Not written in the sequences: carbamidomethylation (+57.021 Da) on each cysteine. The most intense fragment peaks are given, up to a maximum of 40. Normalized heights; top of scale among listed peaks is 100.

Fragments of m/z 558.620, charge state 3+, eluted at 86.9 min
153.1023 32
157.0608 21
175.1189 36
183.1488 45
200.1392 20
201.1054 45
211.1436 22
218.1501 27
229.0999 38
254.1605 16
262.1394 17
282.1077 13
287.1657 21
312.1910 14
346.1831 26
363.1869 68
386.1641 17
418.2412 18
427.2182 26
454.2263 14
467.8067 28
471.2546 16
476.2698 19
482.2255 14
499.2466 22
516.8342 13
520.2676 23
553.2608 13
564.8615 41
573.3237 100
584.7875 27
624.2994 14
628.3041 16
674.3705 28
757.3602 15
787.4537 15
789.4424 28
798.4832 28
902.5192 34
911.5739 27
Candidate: AAENIAAMDLTPITDK, 99%
Theoretical neutral mass: 1672.8342 Da
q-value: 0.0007
Protein match: Apolipoprotein B-100 (LOC106571178, A0A1S3M854)
Location: 3035-3050
Species: Salmo salar
Order not fixed by the main ion series: A1-N4, A6-D9, D15-K16
Fragment ions:
- y2, 262.14
- y3, 363.19
- y4, 476.27
- y5, 573.32
- y5++, 287.17
- y6, 674.37
- y7, 787.45
- b4, 386.16
- b5, 499.25
- b5-NH3, 482.23
- b6-NH3, 553.26
- b7-NH3, 624.30
- a5, 471.25
- internal LTP, 312.19
- internal DLTP, 427.22

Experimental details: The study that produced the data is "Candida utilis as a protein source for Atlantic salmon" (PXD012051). This one is from Salmo salar. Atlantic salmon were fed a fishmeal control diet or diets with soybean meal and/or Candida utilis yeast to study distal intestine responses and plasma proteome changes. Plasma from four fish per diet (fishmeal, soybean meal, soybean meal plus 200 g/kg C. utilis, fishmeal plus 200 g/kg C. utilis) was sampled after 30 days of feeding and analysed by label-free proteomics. Sample details: material: blood plasma. Cleaved with trypsin. Instrument used: Q Exactive.